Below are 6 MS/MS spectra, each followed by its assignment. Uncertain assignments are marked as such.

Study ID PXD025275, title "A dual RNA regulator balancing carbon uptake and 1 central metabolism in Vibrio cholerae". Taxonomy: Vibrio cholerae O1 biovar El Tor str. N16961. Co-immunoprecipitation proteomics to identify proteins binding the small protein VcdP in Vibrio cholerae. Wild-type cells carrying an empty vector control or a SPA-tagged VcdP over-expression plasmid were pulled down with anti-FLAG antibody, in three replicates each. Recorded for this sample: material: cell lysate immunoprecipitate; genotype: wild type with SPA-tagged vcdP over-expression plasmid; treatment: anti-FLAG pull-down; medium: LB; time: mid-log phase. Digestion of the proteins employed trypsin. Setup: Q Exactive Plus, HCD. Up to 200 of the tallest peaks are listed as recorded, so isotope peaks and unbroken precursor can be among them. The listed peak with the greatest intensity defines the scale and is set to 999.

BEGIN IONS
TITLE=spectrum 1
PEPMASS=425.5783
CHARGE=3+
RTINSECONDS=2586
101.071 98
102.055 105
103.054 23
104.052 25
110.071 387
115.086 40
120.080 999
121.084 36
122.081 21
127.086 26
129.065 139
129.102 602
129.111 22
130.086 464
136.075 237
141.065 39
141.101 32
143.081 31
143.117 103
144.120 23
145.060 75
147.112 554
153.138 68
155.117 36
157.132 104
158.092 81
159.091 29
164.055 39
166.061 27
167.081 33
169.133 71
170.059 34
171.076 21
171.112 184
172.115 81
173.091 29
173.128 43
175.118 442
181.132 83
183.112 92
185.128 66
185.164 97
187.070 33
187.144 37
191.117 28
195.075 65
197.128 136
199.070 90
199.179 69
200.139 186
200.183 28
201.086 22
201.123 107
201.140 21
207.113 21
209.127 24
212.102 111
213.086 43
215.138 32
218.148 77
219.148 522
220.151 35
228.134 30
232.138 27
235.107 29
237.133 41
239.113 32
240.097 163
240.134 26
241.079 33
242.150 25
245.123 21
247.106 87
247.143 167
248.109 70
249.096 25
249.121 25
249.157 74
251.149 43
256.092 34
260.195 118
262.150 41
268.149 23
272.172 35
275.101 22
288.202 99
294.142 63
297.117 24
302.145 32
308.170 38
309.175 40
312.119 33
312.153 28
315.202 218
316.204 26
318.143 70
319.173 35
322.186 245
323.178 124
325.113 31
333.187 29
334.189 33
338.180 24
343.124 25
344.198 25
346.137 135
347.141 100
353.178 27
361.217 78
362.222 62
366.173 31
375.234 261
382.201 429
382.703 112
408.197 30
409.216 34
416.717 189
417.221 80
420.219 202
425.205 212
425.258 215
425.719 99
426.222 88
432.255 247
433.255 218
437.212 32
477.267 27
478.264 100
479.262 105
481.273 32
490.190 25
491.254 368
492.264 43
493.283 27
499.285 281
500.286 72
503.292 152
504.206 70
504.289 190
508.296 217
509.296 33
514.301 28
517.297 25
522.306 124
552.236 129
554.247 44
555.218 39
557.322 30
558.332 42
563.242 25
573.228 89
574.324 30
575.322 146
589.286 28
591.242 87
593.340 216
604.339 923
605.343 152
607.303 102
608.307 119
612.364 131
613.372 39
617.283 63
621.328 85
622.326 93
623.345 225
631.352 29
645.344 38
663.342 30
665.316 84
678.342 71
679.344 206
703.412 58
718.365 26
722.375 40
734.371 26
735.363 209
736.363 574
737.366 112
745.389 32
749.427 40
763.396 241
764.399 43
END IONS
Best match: QQVAVHLPSPAK
P(correct): 85%
Modifications: none
Bonds covered: 6 of 11
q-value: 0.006
Source protein: MSHA biogenesis protein MshI (VC_0399, Q9KUW0)
Species: Vibrio cholerae
Ion assignments: 147.11 y1+, 218.15 y2+, 315.20 y3+, 499.29 y5+, 612.36 y6+, 749.43 y7+, 129.10 y1-H2O+, 130.09 y1-NH3+, 200.14 y2-H2O+, 201.12 y2-NH3+, 481.27 y5-H2O+, 239.11 b2-H2O+, 240.10 b2-NH3+, 338.18 b3-H2O+, 409.22 b4-H2O+, 645.34 b6-H2O+, 323.18 b6-H2O++, 101.07 a1+, 110.07 imm H, 316.20 y3+ isotope, 500.29 y5+ isotope, 613.37 y6+ isotope

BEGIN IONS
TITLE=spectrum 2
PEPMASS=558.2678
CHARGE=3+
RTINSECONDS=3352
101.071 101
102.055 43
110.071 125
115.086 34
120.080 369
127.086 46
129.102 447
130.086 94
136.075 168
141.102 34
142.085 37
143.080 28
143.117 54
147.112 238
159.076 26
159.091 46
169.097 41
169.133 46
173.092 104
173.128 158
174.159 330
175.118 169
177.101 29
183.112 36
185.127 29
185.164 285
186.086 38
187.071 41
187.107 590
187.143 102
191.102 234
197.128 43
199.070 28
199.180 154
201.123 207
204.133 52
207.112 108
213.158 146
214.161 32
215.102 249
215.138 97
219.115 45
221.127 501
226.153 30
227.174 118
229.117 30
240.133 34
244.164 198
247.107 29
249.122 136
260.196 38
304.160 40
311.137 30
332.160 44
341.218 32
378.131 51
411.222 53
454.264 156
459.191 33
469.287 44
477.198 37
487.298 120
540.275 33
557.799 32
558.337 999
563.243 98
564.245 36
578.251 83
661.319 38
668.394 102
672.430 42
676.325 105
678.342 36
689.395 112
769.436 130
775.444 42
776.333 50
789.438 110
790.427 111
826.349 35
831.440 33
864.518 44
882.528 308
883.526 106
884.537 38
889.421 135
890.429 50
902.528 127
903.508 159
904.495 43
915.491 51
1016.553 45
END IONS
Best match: unidentified

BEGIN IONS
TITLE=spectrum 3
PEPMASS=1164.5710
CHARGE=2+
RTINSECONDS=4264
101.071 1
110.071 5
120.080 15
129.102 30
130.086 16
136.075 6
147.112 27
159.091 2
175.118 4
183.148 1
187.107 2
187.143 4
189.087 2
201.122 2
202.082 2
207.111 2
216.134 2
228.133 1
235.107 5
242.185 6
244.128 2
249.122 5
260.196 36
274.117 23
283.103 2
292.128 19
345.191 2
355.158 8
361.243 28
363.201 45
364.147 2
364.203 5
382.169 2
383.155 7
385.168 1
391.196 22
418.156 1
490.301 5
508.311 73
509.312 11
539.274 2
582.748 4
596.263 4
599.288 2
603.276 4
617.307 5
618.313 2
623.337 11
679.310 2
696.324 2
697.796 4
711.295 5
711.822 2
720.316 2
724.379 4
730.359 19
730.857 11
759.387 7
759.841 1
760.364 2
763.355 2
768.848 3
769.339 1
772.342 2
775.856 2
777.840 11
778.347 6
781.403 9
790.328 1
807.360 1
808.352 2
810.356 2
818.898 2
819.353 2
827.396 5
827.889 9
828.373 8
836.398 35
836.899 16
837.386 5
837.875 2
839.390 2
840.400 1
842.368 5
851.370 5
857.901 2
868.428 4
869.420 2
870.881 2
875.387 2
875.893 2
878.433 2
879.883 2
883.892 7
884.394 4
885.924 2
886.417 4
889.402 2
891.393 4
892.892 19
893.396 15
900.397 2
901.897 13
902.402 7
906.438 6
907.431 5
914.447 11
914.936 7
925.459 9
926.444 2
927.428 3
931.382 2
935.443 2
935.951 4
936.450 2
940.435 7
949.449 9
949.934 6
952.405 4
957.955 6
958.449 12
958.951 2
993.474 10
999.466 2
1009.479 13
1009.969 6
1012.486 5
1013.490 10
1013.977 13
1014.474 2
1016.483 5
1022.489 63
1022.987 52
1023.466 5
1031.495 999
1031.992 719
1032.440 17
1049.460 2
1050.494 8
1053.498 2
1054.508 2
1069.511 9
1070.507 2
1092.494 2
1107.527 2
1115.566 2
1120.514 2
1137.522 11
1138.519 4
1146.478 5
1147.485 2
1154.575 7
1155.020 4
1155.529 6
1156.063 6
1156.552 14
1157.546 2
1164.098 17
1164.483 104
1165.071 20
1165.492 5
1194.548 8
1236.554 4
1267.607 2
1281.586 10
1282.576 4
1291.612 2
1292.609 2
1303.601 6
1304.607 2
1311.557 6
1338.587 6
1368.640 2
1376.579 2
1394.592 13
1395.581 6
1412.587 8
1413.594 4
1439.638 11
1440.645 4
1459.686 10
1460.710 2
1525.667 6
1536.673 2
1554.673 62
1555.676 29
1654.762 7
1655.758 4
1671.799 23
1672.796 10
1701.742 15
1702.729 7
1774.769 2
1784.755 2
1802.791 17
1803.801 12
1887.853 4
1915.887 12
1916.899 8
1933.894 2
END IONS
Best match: unassigned

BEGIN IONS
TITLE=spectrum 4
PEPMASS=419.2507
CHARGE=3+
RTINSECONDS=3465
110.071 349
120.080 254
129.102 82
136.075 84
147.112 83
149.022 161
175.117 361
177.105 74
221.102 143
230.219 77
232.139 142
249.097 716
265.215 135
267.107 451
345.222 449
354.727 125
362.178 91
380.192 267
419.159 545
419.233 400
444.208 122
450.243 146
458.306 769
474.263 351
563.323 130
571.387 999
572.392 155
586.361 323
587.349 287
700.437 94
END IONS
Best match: KLGGVDVLEGIR
P(correct): 90%
Modifications: none
Bonds covered: 4 of 11
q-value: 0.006
Source protein: Phage major tail tube protein (G3T61_04390, A0A6B3LH66)
Species: Vibrio cholerae
Ion assignments: 175.12 y1+, 345.22 y3+, 474.26 y4+, 587.35 y5+

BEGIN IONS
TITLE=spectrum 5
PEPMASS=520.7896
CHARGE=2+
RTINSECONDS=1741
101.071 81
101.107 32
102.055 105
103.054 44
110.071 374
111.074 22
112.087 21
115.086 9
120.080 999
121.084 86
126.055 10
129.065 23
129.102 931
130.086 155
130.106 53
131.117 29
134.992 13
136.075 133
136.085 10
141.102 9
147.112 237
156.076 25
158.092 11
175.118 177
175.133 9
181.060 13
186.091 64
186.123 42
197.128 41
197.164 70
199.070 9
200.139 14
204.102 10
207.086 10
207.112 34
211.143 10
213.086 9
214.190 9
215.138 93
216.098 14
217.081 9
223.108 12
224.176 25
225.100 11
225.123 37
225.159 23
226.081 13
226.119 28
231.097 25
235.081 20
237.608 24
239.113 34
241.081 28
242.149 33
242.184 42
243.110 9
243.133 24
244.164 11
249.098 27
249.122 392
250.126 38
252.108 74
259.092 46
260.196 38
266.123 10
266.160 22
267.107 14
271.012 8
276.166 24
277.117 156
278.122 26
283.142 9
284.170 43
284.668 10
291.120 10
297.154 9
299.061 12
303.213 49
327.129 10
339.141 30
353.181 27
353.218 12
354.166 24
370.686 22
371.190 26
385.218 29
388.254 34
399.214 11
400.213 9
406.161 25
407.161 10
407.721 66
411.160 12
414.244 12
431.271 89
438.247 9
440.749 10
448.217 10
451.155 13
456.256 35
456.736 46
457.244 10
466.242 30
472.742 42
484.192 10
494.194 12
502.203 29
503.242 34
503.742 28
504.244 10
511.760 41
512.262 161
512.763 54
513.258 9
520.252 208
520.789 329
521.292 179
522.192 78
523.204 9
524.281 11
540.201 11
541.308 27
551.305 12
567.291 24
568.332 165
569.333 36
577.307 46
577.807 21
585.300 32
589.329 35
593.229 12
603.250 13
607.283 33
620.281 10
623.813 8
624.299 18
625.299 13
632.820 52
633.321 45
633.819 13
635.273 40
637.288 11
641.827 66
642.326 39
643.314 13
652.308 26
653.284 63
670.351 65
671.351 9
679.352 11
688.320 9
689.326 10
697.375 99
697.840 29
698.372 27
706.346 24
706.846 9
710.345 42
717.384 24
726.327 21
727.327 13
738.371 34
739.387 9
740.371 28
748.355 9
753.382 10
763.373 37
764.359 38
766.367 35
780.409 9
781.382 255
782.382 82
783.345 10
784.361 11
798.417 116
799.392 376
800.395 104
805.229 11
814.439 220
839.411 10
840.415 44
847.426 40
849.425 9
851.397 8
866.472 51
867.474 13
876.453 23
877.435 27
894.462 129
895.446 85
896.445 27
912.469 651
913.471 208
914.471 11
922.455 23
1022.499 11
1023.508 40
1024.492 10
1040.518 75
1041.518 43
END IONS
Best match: KFASFEALK
P(correct): 60%
Ion assignments: 147.11 y1+, 260.20 y2+, 912.47 y8+, 456.74 y8++, 276.17 b2+, 710.35 b6+, 781.38 b7+, 894.46 b8+, 129.10 y1-H2O+, 130.09 y1-NH3+, 242.18 y2-H2O+, 589.33 y5-H2O+, 895.45 y8-NH3+, 763.37 b7-H2O+, 764.36 b7-NH3+, 876.45 b8-H2O+, 877.44 b8-NH3+, 101.11 a1+, 753.38 a7+, 866.47 a8+, 520.79 prec++, 102.06 imm E, 120.08 imm F, 121.08 imm F isotope, 130.11 y1-H2O+ isotope, 521.29 prec++ isotope, 782.38 b7+ isotope, 867.47 a8+ isotope, 896.45 y8-NH3+ isotope, 913.47 y8+ isotope, 914.47 y8+ 2nd isotope

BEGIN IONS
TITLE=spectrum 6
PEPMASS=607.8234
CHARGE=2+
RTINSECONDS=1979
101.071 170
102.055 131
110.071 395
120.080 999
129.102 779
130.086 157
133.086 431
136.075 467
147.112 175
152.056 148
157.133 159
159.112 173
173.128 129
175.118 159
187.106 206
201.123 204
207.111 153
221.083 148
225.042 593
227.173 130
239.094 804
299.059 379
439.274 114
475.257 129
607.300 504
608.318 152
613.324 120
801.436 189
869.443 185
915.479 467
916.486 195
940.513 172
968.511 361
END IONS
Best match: no reliable match